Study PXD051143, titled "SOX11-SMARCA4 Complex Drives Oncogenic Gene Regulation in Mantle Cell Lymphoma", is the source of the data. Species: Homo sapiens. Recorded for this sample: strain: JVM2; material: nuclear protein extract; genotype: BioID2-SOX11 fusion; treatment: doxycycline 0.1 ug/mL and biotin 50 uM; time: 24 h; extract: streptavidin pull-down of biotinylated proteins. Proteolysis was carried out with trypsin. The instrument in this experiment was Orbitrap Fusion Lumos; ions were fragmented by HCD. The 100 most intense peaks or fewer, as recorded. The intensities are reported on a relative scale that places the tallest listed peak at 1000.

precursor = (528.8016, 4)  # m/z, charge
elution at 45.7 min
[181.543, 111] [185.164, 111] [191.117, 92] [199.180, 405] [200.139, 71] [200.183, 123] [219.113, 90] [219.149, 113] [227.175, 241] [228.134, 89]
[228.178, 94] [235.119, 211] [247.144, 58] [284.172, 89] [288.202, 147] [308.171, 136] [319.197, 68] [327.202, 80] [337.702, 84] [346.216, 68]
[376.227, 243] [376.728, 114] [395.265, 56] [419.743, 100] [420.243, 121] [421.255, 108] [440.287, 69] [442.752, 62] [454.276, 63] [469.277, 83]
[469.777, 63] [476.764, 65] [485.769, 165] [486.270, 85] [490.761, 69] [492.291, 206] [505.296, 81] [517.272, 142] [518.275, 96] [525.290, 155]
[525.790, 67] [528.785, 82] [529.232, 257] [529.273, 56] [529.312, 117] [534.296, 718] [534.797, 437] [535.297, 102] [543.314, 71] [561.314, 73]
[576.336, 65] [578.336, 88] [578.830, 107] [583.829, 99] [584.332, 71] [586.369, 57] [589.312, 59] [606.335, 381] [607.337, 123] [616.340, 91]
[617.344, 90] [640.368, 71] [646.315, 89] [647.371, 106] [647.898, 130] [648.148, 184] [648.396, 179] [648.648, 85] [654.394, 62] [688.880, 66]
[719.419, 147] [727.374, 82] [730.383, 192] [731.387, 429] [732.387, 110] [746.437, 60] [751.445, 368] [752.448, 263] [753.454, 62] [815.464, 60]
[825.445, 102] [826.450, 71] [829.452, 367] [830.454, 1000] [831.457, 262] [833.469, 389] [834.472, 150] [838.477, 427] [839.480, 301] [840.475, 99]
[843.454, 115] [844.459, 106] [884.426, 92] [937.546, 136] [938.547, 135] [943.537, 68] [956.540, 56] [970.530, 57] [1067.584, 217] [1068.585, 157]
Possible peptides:
1. AVHLANLNLVPHSVAASVTAK - 99%
Mods: none | Precursor error: -3.7 ppm | Explained intensity: 33% | Stretches of unproven order: A1-H3, S17-V18, T19-K21
Assignments: y_2-H2O 200.14 | b_3 308.17 | y_3 319.20 | internal-NLV 327.20 | b_4 421.26 | y_10-H2O²⁺ 476.76 | y_10²⁺ 485.77 | y_10²⁺ isotope 486.27 | b_5 492.29 | y_5 505.30 | y_11-H2O²⁺ 525.29 | y_11-H2O²⁺ isotope 525.79 | y_11²⁺ 534.30 | y_11²⁺ isotope 534.80 | y_11²⁺ 2nd isotope 535.30 | y_6 576.34 | a_6 578.34 | y_12²⁺ 583.83 | y_12²⁺ isotope 584.33 | b_6-NH3 589.31 | b_6 606.34 | b_6 isotope 607.34 | b_12²⁺ 640.37 | y_7 647.37 | y_14-NH3²⁺ 688.88 | b_7 719.42 | y_8 746.44 | b_8 833.47 | b_8 isotope 834.47 | y_10 970.53 | y_11 1067.58 | y_11 isotope 1068.59
Probable second peptide in the scan: LIVNVNDLR, charge 2, m/z 528.31; its peaks: b_2 227.18 | y_2 288.20 | b_4 440.29 | y_4 517.27 | y_5 616.34 | y_6 730.38 | y_7 829.45